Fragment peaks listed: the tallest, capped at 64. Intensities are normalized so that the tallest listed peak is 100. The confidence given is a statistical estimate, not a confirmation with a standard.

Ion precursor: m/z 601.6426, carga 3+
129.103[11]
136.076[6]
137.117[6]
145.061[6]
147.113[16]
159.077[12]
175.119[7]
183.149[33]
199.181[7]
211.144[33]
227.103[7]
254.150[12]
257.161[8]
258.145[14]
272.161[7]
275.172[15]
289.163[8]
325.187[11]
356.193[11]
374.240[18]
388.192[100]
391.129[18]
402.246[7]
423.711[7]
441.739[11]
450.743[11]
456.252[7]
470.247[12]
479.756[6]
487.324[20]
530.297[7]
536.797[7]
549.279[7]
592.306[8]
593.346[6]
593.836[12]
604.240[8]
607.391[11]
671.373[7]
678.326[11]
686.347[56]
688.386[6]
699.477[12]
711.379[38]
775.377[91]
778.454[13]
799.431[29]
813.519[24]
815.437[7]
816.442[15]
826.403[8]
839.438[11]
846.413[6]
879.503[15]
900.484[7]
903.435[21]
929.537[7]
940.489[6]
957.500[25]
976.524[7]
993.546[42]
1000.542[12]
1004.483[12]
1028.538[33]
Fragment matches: {"175.119": "y1 +R", "289.163": "y3 +GG", "402.246": "y4 +L", "549.279": "y5 +M[Oxidation]", "678.326": "y6 +E", "775.377": "y7 +P", "388.192": "y7^2+", "846.413": "y8 +A", "423.711": "y8^2+", "903.435": "y9 +G", "1004.483": "y10 +T", "686.347": "b6", "799.431": "b7 +I", "900.484": "b8 +T", "450.743": "b8^2+", "957.500": "b9 +G", "1028.538": "b10 +A", "711.379": "y7-CH4SO", "356.193": "y7-CH4SO^2+", "839.438": "y9-CH4SO", "940.489": "y10-CH4SO", "441.739": "b8-H2O^2+", "470.247": "b9-H2O^2+", "1000.542": "a10", "159.077": "internal-TG", "227.103": "internal-PE", "254.150": "internal-ITG-H2O", "272.161": "internal-ITG"}
Proposed sequence: VRDVSEITGAPEM[Oxidation]LGGR - 99%
Chemical formula: C74H127N23O27S
Precursor mass error: +3.7 ppm
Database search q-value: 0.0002
Protein match: Bifunctional purine biosynthesis protein ATIC (BEST:GH11240, Q9VC18)
Residues: 48-64
Taxon: Drosophila melanogaster
Precursor neutral mass: 1801.906 Da

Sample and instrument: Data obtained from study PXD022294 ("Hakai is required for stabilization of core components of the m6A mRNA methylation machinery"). The analysed material came from Drosophila melanogaster. Sample details: strain: S2R+; material: cells; silac mix: Hakai knockdown (heavy) vs lacZ control knockdown (light), forward. Digested with trypsin. Fragmentation was carried out by HCD, with Q Exactive Plus as the instrument.